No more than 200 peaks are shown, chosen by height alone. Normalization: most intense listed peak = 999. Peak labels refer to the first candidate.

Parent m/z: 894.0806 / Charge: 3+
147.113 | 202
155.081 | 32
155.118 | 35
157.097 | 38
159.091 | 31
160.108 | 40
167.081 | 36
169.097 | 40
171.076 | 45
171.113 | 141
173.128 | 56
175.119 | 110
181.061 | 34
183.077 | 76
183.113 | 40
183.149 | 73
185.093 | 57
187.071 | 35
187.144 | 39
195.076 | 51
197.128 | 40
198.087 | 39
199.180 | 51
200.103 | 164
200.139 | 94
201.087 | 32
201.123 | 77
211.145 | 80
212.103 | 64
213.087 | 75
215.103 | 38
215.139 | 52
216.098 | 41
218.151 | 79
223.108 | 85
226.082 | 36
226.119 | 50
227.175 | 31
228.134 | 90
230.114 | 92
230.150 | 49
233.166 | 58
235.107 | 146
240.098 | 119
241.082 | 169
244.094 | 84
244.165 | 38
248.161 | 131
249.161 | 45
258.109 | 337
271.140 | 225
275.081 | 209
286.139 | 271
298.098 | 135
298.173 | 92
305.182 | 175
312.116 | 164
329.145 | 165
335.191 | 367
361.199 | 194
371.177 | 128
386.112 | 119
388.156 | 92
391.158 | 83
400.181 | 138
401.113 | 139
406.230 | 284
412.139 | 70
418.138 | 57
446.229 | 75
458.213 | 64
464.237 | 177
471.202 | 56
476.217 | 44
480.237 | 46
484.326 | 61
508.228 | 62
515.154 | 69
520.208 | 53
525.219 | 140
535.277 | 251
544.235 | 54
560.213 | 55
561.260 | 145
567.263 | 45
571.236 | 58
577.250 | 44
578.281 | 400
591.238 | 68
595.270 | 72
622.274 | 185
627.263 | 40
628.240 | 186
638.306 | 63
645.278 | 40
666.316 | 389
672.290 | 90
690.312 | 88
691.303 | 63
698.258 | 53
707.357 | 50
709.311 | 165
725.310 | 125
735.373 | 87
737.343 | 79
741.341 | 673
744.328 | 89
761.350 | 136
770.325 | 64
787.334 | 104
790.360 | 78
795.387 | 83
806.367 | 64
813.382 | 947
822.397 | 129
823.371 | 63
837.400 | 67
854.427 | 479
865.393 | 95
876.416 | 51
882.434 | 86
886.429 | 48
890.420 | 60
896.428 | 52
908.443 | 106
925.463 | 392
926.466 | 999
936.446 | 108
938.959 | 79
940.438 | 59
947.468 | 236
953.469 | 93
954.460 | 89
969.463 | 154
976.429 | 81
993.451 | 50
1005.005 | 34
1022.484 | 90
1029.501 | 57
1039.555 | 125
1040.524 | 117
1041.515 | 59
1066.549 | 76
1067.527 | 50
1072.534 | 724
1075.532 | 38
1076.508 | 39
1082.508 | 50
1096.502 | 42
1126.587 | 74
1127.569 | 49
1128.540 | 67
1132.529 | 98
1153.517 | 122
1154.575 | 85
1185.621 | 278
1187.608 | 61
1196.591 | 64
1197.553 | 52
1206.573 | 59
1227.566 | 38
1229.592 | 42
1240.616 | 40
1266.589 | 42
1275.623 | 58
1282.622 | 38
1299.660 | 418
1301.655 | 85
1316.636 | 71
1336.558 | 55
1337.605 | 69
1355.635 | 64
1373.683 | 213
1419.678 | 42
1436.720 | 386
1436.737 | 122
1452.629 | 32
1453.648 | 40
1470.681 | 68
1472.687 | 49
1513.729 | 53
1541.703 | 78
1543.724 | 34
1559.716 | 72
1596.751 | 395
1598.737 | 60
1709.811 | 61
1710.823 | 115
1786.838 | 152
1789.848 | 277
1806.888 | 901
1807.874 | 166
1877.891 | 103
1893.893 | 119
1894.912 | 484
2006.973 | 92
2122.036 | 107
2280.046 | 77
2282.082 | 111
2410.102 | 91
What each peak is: 147.113: y1 +K | 248.161: y2 +T | 335.191: y3 +S | 464.237: y4 +E | 578.281: y5 +N | 741.341: y6 +Y | 371.177: y6 2+ | 854.427: y7 +L | 925.463: y8 +A | 1072.534: y9 +F | 1185.621: y10 +L | 1299.660: y11 +N | 1436.720: y12 +H | 1596.751: y13 +C(cam) | 1709.811: y14 +L | 1806.888: y15 +P | 1893.893: y16 +S | 947.468: y16 2+ | 2006.973: y17 +I | 2410.102: y20 +EC(cam)N | 271.140: b3 +AAQ | 400.181: b4 +E | 560.213: b5 +C(cam) | 787.334: b7 +NI | 691.303: b12 2+ | 230.150: y2-H2O | 446.229: y4-H2O | 561.260: y5-NH3 | 837.400: y7-NH3 | 908.443: y8-NH3 | 1282.622: y11-NH3 | 1419.678: y12-NH3 | 790.360: y13-NH3 2+ | 1789.848: y15-NH3 | 938.959: y16-NH3 2+ | 1132.529: y19-NH3 2+ | 770.325: b7-NH3 | 157.097: internal SP-CO | 167.081: internal SP-H2O | 173.128: internal IS-CO | 183.113: internal IS-H2O | 183.149: internal PL-CO | 185.093: internal SP | 200.103: internal AQ | 200.139: internal NI-CO | 201.123: internal IS | 211.145: internal PL | 216.098: internal NE-CO | 226.082: internal NE-H2O | 228.134: internal NI | 230.114: internal QE-CO | 240.098: internal QE-H2O | 244.094: internal NE | 258.109: internal QE | 275.081: internal C(cam)N | 298.098: internal C(cam)H | 329.145: internal AQE | 412.139: internal C(cam)HN | 418.138: internal QEC(cam) | 622.274: internal PLC(cam)HN | 249.161: y2 isotope | 1710.823: y14 isotope
Peptide matches:
1. AAQEC(cam)NISPLC(cam)HNLFALYNESTK 98%
Formula: C115H178N32O38S2
Bonds covered: 20 of 22
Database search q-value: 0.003
From protein: Tyrosine-protein kinase (Jak1, A0A8C2LLJ5)
Location: 64-86
Observed mass: 2679.220 Da

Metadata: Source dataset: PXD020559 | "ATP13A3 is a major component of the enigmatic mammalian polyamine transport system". organism=Cricetulus griseus. Experimental condition: strain: CHO cells; material: cells; extract: membrane fraction. Proteins were subjected to digestion with trypsin. Instrument of acquisition: Q Exactive HF. Where isotope peaks gave a fragment's charge, it was converted to its singly charged m/z.